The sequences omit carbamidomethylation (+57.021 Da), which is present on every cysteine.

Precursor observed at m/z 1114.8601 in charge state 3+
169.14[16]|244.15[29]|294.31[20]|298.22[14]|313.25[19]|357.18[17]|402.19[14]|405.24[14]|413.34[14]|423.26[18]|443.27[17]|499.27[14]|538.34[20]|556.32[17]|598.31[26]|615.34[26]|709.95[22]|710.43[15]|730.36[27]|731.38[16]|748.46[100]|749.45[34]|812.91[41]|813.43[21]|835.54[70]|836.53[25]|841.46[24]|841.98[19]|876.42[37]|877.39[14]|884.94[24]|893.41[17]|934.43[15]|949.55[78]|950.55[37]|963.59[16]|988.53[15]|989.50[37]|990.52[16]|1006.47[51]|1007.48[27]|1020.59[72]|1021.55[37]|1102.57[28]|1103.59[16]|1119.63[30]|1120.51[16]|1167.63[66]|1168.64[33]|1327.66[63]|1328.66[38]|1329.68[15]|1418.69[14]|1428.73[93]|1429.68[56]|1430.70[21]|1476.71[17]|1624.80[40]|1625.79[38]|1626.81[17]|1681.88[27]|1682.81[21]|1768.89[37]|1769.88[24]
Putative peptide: NEGTNVDYIINNAGVSGPVTCFANSPLDEFK
Certainty: firm, 99%
Matched intensity: 82%; Organism: Nitrosopumilus maritimus
Assigned peaks:
169.14[16] "?"|244.15[29] "b2"|294.31[20] "y2"|298.22[14] "?"|313.25[19] "?"|357.18[17] "?"|402.19[14] "b4"|405.24[14] "y3-H2O"|413.34[14] "?"|423.26[18] "y3"|443.27[17] "?"|499.27[14] "b5-NH3"|538.34[20] "y4"|556.32[17] "?"|598.31[26] "b6-NH3"|615.34[26] "b6"|709.95[22] "b13 2+"|710.43[15] "?"|730.36[27] "b7"|731.38[16] "?"|748.46[100] "y6"|749.45[34] "y6 M+1"|812.91[41] "y14 2+"|813.43[21] "?"|835.54[70] "y7"|836.53[25] "y7 M+1"|841.46[24] "y15 2+"|841.98[19] "?"|876.42[37] "?"|877.39[14] "?"|884.94[24] "y16 2+"|893.41[17] "b8"|934.43[15] "y17 2+"|949.55[78] "y8"|950.55[37] "y8 M+1"|963.59[16] "?"|988.53[15] "b9-H2O"|989.50[37] "b9-NH3 or y19-H2O 2+"|990.52[16] "?"|1006.47[51] "b9"|1007.48[27] "b9 M+1"|1020.59[72] "y9"|1021.55[37] "y9 M+1"|1102.57[28] "b10-NH3"|1103.59[16] "b10-NH3 M+1"|1119.63[30] "b10"|1120.51[16] "b10 M+1"|1167.63[66] "y10"|1168.64[33] "y10 M+1"|1327.66[63] "y11"|1328.66[38] "y11 M+1"|1329.68[15] "?"|1418.69[14] "b13"|1428.73[93] "y12"|1429.68[56] "y12 M+1"|1430.70[21] "?"|1476.71[17] "?"|1624.80[40] "y14"|1625.79[38] "y14 M+1"|1626.81[17] "?"|1681.88[27] "y15"|1682.81[21] "y15 M+1"|1768.89[37] "y16"|1769.88[24] "y16 M+1"

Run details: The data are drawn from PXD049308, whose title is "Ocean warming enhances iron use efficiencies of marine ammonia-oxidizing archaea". Sample from Nitrosopumilus maritimus SCM1. Sample conditions: strain: SCM1; material: whole cells; medium: trace metal clean medium with 1 mM ammonia. Proteins were cut into peptides with trypsin. The instrument in this experiment was Orbitrap Fusion. The fragment scans are low resolution (about ±0.5 m/z).